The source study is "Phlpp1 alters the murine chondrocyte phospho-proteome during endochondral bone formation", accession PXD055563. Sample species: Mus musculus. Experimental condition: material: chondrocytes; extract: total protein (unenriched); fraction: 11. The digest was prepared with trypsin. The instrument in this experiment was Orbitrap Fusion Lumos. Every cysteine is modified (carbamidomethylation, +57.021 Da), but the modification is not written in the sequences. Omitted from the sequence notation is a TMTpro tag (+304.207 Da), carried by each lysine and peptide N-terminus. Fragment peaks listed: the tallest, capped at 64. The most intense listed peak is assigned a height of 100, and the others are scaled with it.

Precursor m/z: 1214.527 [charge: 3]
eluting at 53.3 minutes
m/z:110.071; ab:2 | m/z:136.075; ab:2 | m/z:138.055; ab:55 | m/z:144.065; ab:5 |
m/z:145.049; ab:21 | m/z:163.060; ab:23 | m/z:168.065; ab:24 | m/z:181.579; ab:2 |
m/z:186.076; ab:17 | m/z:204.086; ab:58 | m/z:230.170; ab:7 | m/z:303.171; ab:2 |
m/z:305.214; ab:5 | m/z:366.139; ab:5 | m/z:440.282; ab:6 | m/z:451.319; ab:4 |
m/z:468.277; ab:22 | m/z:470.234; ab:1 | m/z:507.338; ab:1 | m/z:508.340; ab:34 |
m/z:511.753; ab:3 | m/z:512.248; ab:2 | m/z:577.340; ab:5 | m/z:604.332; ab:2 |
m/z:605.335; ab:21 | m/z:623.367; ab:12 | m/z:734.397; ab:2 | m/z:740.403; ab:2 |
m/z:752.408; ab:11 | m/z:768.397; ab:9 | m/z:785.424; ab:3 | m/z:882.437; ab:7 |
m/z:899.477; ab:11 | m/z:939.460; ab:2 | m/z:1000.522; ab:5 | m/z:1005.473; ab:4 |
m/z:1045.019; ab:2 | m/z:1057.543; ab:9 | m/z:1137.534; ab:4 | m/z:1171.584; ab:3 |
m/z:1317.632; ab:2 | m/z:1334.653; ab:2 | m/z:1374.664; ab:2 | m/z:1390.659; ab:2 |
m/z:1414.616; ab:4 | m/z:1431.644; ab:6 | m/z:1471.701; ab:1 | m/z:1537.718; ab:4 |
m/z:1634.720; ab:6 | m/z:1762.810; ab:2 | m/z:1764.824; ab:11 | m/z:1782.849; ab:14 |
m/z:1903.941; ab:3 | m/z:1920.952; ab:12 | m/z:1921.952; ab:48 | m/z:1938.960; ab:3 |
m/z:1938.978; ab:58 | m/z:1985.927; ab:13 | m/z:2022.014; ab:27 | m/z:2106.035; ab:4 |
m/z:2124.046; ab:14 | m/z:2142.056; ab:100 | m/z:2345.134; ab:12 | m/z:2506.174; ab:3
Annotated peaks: imm H = 110.071, imm Y = 136.075, HexNAc fragment oxonium = 138.055, HexNAc fragment oxonium = 144.065, HexNAc-2H2O oxonium = 168.065, HexNAc-H2O oxonium = 186.076, HexNAc oxonium = 204.086, b2++ = 303.171, intact tag = 305.214, HexHexNAc oxonium = 366.139, a1+ = 440.282, y1+ = 451.319, b1+ = 468.277, b5++ = 470.234, y2+ = 508.340, b6-H2O++ = 511.753, b6-NH3++ = 512.248, a2+ = 577.340, b2+ = 605.335, y3+ = 623.367, y4-H2O+ = 734.397, a3+ = 740.403, y4+ = 752.408, b3+ = 768.397, b4+ = 882.437, y5+ = 899.477, b5+ = 939.460, y6+ = 1000.522, y7+ = 1057.543, y8+ = 1171.584, y9-NH3+ = 1317.632, y9+ = 1334.653, b9-NH3+ = 1414.616, b9+ = 1431.644, y10+ = 1471.701, Y0+ = 1938.978, Y1+ = 2142.056, Y2+ = 2345.134
Proposed sequence: YHYN[Glycan:HexNAc2Hex8]GTFEDGK
Chance of being right: 90%
Other candidates: -
Modifications: an N-glycan of composition HexNAc2Hex8 on N4 | Elemental formula: C140[13C]14H235N19[15N]4O76 | Calculated monoisotopic mass: 3640.5582 Da | Share of listed intensity explained: 69% | Bonds covered: 10 of 10 | Protein match: Peptidyl-prolyl cis-trans isomerase FKBP10 (Fkbp10, Q61576)